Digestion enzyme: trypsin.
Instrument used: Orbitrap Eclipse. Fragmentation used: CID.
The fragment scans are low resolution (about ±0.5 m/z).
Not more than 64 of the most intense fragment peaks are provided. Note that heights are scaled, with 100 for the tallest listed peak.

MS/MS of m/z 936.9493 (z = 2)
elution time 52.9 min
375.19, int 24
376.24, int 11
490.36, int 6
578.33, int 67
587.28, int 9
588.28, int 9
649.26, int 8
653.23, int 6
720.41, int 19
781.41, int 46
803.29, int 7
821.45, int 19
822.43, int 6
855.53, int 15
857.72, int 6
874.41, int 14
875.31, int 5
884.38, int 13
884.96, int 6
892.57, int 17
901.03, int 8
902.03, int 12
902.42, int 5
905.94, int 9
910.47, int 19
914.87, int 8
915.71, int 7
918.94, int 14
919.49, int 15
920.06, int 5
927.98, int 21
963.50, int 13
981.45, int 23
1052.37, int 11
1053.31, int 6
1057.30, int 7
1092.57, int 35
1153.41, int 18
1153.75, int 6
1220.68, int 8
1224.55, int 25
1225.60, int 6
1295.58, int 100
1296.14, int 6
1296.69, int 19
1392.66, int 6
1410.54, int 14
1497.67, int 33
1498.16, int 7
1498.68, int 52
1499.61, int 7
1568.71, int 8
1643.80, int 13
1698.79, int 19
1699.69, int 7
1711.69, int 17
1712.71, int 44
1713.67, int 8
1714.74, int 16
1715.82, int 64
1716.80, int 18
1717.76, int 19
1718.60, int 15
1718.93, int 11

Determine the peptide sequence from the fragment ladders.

The precursor ion at m/z 936.9493 carries charge 2+, so its neutral mass is 1871.884 Da.

In the y series, reading runs from the C-terminus and begins at water plus a proton (19.018):
y(n) 375.19: +356.17 = an open gap
y(n) 490.36: +115.17 = D
y(n) 653.23: +162.87 = Y
y(n) 781.41: +128.18 = a mass that would fit Q, or A + G
y(n) 910.47: +129.06 = E
y(n) 981.45: +70.98 = A
y(n) 1052.37: +70.92 = A
y(n) 1153.41: +101.04 = T
y(n) 1224.55: +71.14 = A
y(n) 1295.58: +71.03 = A
y(n) 1410.54: +114.96 = D
y(n) 1497.67: +87.13 = S
Gap between the last y ion and the whole peptide (MH+): 375.22 = A with the terminal +304.21

b ladder, starting at 1.007 for a proton, read from the N-terminus:
b1 376.24: +375.23 = A with the terminal +304.21
b3 578.33: +202.09 = a mass that would fit A + M, or D + S, or T + T
b4 649.26: +70.93 = A
b5 720.41: +71.15 = A
b6 821.45: +101.04 = T
b7 892.57: +71.12 = A
b8 963.50: +70.93 = A
b9 1092.57: +129.07 = E
b(n) 1220.68: +128.11 = a mass that would fit Q, or A + G
b(n) 1498.68: +278.00 = a mass that would fit D + Y, or F + M, or M + M(+15.99)
b(n) 1698.79: +200.11 = a mass that would fit A + E, or L/I + S, or T + V
Final b -> MH+ less water: 156.09 = R

These singly charged ions give only part of the sequence: (tmtpro)-ASDAATAAE<gap 128.11>YD<gap 200.11>R.

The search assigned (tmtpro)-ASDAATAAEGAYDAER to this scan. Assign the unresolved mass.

128.11: GA, 128.059 by calculation
200.11: AE, 200.080 by calculation
Whole peptide: calculated 1871.882 Da, measured 1871.884.

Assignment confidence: 0.99
Matched peaks: 1295.58 = y13, 578.33 = b3, 1498.68 = b13, 781.41 = y7, 1092.57 = b9, 1497.67 = y15, 1224.55 = y12, 375.19 = y3, 981.45 = y9, 927.98 = parent-H2O++, 720.41 = b5, 1698.79 = b15, 821.45 = b6, 910.47 = y8, 1153.41 = y11, 892.57 = b7, 1410.54 = y14, 874.41 = b7-H2O, 963.50 = b8, 1052.37 = y10, 376.24 = b1, 649.26 = b4, 1220.68 = b11, 1499.61 = b13 M+1, 1699.69 = b15 M+1, 653.23 = y5, 1392.66 = y14-H2O, 822.43 = b6 M+1, 1053.31 = y10 M+1, 1225.60 = y12 M+1, 490.36 = y4, 875.31 = b7-H2O M+1